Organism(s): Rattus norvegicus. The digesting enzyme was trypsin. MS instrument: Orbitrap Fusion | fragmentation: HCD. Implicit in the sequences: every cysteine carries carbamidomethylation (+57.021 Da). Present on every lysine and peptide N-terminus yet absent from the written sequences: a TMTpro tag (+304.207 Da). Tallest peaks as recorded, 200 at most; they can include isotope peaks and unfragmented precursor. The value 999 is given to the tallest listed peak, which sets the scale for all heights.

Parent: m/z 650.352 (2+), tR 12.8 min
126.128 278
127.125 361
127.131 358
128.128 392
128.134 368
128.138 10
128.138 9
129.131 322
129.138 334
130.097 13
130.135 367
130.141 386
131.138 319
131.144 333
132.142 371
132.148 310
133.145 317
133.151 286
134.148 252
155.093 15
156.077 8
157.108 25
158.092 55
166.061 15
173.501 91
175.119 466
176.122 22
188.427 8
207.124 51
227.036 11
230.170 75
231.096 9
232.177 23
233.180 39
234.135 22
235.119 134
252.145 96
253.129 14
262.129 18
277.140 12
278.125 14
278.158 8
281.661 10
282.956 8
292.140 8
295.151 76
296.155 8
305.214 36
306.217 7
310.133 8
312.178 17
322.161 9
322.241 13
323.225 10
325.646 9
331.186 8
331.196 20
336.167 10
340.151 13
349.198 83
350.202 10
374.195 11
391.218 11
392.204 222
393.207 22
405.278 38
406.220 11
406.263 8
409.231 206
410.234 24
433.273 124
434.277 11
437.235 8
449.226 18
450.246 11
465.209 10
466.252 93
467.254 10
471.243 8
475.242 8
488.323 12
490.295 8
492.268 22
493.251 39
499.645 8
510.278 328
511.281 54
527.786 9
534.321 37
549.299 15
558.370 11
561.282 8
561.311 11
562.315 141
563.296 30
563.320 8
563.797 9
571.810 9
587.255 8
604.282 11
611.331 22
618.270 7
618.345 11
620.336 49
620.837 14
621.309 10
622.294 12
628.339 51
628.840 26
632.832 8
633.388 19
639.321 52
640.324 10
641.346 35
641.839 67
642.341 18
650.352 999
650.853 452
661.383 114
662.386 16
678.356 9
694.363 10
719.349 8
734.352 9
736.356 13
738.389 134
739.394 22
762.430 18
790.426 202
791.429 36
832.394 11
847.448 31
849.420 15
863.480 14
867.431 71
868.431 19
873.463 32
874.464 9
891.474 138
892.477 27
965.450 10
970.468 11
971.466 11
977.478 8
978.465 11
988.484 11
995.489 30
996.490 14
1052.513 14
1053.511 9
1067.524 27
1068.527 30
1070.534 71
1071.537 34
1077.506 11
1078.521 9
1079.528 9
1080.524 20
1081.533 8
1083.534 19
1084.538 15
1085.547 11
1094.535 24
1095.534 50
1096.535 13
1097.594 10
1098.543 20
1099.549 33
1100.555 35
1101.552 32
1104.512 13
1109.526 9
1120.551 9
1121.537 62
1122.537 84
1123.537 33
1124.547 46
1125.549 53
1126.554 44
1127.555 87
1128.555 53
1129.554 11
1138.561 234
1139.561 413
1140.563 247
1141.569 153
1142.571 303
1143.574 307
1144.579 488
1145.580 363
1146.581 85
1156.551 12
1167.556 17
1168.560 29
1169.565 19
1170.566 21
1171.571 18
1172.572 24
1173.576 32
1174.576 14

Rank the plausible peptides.
QEVETPHR, 99%

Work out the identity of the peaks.
mz,ion
126.128,tag reporter
127.125,tag reporter
127.131,tag reporter
128.128,tag reporter
128.134,tag reporter
128.138,tag reporter
128.138,tag reporter
129.131,tag reporter
129.138,tag reporter
130.135,tag reporter
130.141,tag reporter
131.138,tag reporter
131.144,tag reporter
132.142,tag reporter
132.148,tag reporter
133.145,tag reporter
133.151,tag reporter
134.148,tag reporter
157.108,y1-H2O
158.092,y1-NH3
175.119,y1
176.122,y1 M+1
207.124,int PH-CO
231.096,int ET
235.119,int PH
295.151,y2-NH3
296.155,y2-NH3 M+1
305.214,tag ion
306.217,tag ion M+1
312.178,y2
336.167,int TPH
391.218,y3-H2O
392.204,y3-NH3
393.207,y3-NH3 M+1
405.278,a1
409.231,y3
410.234,y3 M+1
433.273,b1
434.277,b1 M+1
465.209,int ETPH
492.268,y4-H2O
493.251,y4-NH3
510.278,y4
511.281,y4 M+1
534.321,a2
562.315,b2
563.296,b7 2+
563.320,b2 M+1
563.797,b7 2+ M+1
621.309,y5-H2O
622.294,y5-NH3
633.388,a3
639.321,y5
640.324,y5 M+1
641.346,p-H2O 2+
641.839,p-NH3 2+
642.341,p-NH3 2+ M+1
650.352,p 2+
650.853,p 2+ M+1
661.383,b3
662.386,b3 M+1
738.389,y6
739.394,y6 M+1
762.430,a4
790.426,b4
791.429,b4 M+1
849.420,y7-H2O
863.480,a5
867.431,y7
868.431,y7 M+1
873.463,b5-H2O
874.464,b5-H2O M+1
891.474,b5
892.477,b5 M+1

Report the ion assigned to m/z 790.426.
The ion b4 accounts for m/z 790.426: the first 4 residues (QEVE), charge 1+.